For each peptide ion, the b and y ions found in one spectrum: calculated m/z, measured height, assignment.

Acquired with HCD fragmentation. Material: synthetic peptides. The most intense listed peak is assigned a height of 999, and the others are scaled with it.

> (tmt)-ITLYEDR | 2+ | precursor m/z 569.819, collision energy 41
175.119	999	y1
290.146	440	y2
343.254	260	b1
419.188	40	y3
444.302	420	b2
557.386	440	b3
582.252	70	y4
695.336	60	y5
720.449	170	b4
796.384	170	y6
849.492	70	b5
964.519	100	b6

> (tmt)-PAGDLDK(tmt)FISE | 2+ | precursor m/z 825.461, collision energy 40
148.060	20	y1
235.092	50	y2
327.223	50	b1
398.260	420	b2
455.282	150	b3
570.308	999	b4
578.342	529	b7²⁺
651.877	569	b8²⁺
683.393	140	b5
708.419	160	b9²⁺
751.935	60	b10²⁺
798.419	879	b6
852.503	440	y5
967.530	80	y6
1080.614	150	y7
1195.641	20	y8
1252.662	70	y9
1323.699	30	y10

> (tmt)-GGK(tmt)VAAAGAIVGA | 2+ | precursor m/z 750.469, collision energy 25
246.145	30	y3
359.229	10	y4
471.810	20	b6²⁺
507.329	40	b7²⁺
535.840	30	b8²⁺
571.358	360	b9²⁺
627.900	929	b10²⁺
677.435	999	b11²⁺
705.945	240	b12²⁺
942.614	10	b6
1141.709	20	b9
1254.793	20	b10

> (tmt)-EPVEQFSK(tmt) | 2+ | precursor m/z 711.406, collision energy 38
359.213	999	b1
376.276	170	y1
456.266	80	b2
463.308	250	y2
532.303	110	y7²⁺
555.334	130	b3
610.376	250	y3
684.377	190	b4
738.435	250	y4
812.435	120	b5
867.477	230	y5
959.504	80	b6
966.546	50	y6
1046.536	60	b7
1063.599	709	y7

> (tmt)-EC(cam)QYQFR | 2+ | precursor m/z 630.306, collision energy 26
175.119	859	y1
322.187	100	y2
359.213	410	b1
371.188	190	y5²⁺
450.246	70	y3
519.243	120	b2
613.309	120	y4
647.302	539	b3
741.368	100	y5
810.365	539	b4
901.398	519	y6
938.424	999	b5
1085.492	639	b6

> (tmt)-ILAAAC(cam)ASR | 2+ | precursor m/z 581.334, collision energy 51
175.119	699	y1
262.151	120	y2
333.188	100	y3
343.254	749	b1
456.338	639	b2
493.219	50	y4
527.375	999	b3
564.256	50	y5
598.413	749	b4
635.293	60	y6
669.450	220	b5
706.330	100	y7
819.414	90	y8
829.480	10	b6

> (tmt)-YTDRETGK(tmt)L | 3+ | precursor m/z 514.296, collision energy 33
132.102	40	y1
324.218	40	y4²⁺
383.208	280	b4²⁺
393.234	80	b1
447.730	130	b5²⁺
466.790	999	y6²⁺
489.360	80	y2
494.281	100	b2
498.253	40	b6²⁺
524.303	70	y7²⁺
526.764	10	b7²⁺
546.381	350	y3
574.827	90	y8²⁺
609.308	420	b3
647.429	180	y4
776.472	120	y5

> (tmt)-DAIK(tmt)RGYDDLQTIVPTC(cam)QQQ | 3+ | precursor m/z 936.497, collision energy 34
147.076	500	y1
275.135	220	y2
345.197	290	b1
403.194	50	y3
416.234	60	b2
443.792	20	b4²⁺
521.842	80	b5²⁺
529.318	50	b3
550.353	20	b6²⁺
563.224	60	y4
631.885	50	b7²⁺
664.272	10	y5
689.398	619	b8²⁺
746.912	999	b9²⁺
761.325	240	y6
803.454	150	b10²⁺
860.393	40	y7
867.483	609	b11²⁺
918.007	719	b12²⁺
974.549	539	b13²⁺
1024.083	420	b14²⁺
1123.133	20	b16²⁺
1267.178	20	b18²⁺
1377.789	30	b8
1492.816	40	b9
1605.900	10	b10

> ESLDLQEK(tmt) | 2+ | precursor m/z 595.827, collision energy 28
217.082	90	b2
330.166	30	b3
373.734	80	y4²⁺
376.276	500	y1
431.248	20	y5²⁺
445.193	220	b4
487.790	80	y6²⁺
505.318	869	y2
558.277	90	b5
633.377	999	y3
686.336	40	b6
746.461	290	y4
815.378	10	b7
861.488	290	y5
974.572	20	y6

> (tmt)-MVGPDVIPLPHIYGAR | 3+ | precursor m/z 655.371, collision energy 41
175.119	90	y1
303.178	30	y3
358.696	110	y6²⁺
361.211	150	b1
407.222	70	y7²⁺
460.279	180	b2
466.241	120	y4
517.301	190	b3
579.325	140	y5
716.384	70	y6
729.380	999	b5
813.437	290	y7
828.449	260	b6
895.497	40	b15²⁺
926.521	40	y8
941.533	110	b7
1023.573	350	y9
1151.670	10	b9

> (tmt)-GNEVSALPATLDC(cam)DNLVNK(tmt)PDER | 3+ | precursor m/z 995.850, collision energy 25
175.119	210	y1
287.192	80	b1
304.162	919	y2
437.253	80	y5²⁺
516.241	210	y4
530.277	150	b3
543.809	60	y7²⁺
600.351	70	y8²⁺
629.346	120	b4
657.372	999	y9²⁺
787.415	140	b6
794.901	659	y11²⁺
900.499	470	b7
1043.526	360	y16²⁺
1086.610	100	y7
1135.586	100	y18²⁺
1179.102	110	y19²⁺
1235.654	250	b19²⁺
1341.694	999	b21²⁺
1397.747	240	b12
1406.215	150	b22²⁺
1672.805	220	b14